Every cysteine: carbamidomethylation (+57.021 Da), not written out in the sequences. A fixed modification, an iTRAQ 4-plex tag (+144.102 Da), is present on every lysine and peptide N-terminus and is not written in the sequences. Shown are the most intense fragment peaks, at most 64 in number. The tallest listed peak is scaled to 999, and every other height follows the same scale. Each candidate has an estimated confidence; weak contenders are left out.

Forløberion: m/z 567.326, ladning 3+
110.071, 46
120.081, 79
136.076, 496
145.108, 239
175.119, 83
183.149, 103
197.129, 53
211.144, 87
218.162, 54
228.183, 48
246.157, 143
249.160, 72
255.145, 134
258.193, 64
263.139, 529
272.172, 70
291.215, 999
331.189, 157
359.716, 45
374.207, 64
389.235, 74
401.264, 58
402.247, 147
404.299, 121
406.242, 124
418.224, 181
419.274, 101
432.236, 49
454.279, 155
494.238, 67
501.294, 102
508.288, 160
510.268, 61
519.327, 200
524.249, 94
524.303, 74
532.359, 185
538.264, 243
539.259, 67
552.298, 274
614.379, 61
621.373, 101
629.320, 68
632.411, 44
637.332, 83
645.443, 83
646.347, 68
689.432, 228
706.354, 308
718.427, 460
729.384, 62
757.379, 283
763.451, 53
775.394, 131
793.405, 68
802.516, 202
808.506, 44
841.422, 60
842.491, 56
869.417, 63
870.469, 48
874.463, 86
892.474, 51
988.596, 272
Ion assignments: 291.215: y1, 419.274: y2, 532.359: y3, 645.443: y4, 808.506: y5, 389.235: b2, 552.298: b3, 793.405: b6, 892.474: b7, 401.264: y2-H2O, 402.247: y2-NH3, 775.394: b6-H2O, 874.463: b7-H2O, 524.303: a3, 374.207: int(LYP), 136.076: immonium Y, 145.108: tag ion
Best match: MLYPGSVYLLQK
Confidence: 99%
Also possible: none
Modifications: only the fixed ones
Chemical formula: C75[13C]6H130N16[15N]2O19S
From protein: Phosphatidylserine lipase ABHD16A (Abhd16a, Q9Z1Q2)
Protein positions: 220-231
Order taken from the database: M1-L2, P4-S6

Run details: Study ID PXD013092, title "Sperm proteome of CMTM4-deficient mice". The biological source of the sample is Mus musculus. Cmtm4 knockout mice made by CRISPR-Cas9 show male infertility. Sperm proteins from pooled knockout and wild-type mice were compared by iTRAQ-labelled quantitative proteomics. The protein sample was treated with trypsin for digestion. Data acquired on Q Exactive.